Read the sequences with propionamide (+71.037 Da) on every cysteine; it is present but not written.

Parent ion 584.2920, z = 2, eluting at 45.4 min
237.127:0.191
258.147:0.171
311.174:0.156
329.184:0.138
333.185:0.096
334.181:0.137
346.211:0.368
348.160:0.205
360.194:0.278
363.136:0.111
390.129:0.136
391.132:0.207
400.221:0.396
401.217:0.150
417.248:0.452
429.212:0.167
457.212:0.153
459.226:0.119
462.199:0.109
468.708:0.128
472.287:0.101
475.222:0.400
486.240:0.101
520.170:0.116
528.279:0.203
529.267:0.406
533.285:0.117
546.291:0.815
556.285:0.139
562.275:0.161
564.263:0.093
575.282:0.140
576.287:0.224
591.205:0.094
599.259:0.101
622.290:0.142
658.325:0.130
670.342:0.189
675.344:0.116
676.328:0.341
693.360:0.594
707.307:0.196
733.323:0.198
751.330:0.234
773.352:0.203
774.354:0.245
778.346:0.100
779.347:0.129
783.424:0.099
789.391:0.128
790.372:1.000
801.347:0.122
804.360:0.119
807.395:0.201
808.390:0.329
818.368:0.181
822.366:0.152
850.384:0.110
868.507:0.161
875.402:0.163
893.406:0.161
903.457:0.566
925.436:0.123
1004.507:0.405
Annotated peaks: 237.127: a2, 258.147: y2-NH3, 329.184: y3-NH3, 346.211: y3, 348.160: int FEA, 360.194: b3-H2O, 400.221: y4-NH3, 417.248: y4, 457.212: b4-H2O, 459.226: int TLN[Ammonia-loss]F, 475.222: b4, 528.279: y5-H2O, 529.267: y5-NH3, 546.291: y5, 575.282: precursor-H2O 2+, 622.290: b5, 675.344: y6-H2O, 676.328: y6-NH3, 693.360: y6, 733.323: b6-H2O, 751.330: b6, 773.352: y7-NH3, 790.372: y7, 804.360: b7-H2O, 822.366: b7, 875.402: b8-H2O, 893.406: b8, 903.457: y8, 1004.507: y9
Sequence: YTLN[Ammonia-loss]FEAAQK (prob. 0.75)
Measured neutral mass: 1166.569 Da

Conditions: Species: Homo sapiens. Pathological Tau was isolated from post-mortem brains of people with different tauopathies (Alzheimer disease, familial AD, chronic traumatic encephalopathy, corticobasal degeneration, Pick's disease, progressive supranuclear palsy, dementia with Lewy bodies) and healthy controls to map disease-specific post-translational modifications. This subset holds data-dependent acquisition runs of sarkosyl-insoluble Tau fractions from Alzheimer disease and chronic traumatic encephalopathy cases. Conditions of this sample: material: cerebral cortex; clinical group: Alzheimer disease; extract: sarkosyl-insoluble fraction. Digestion was done with trypsin. Instrument | timsTOF Pro.